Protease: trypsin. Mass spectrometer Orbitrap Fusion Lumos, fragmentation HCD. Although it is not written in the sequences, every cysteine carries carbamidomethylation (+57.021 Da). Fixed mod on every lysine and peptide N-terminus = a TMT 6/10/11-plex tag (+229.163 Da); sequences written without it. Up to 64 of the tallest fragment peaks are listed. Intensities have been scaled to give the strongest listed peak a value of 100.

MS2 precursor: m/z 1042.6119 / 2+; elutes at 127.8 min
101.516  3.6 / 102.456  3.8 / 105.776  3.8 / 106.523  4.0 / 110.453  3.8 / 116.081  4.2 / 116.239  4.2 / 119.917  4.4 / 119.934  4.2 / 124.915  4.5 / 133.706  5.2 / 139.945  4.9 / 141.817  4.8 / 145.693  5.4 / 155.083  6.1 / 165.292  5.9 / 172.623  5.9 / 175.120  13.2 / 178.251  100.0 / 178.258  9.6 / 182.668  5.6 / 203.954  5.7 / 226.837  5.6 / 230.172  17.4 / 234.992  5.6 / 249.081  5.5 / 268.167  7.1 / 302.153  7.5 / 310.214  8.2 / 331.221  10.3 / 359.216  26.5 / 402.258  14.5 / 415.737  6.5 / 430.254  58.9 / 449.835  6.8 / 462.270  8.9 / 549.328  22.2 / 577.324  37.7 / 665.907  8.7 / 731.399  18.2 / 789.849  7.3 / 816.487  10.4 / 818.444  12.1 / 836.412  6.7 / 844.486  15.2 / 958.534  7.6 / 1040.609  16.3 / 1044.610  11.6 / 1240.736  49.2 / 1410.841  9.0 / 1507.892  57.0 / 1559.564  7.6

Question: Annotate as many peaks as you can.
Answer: [(430.254, "b(2)"), (1507.892, "y(15)"), (1240.736, "y(12)"), (577.324, "b(3)"), (359.216, "b(1)"), (549.328, "a(3)"), (731.399, "b(5)"), (230.172, "cleaved tag"), (1040.609, "b(8)"), (844.486, "b(6)"), (402.258, "a(2)"), (175.120, "y(1)"), (818.444, "y(8)"), (1044.610, "y(10)"), (816.487, "a(6)"), (331.221, "a(1)"), (1410.841, "y(14)"), (462.270, "y(4)"), (310.214, "int LPV"), (302.153, "int FPG"), (268.167, "int PGL"), (155.083, "int PG")]

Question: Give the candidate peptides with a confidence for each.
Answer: {"EAFPGLPVIIGGIESSLR": "very strong, 99%"}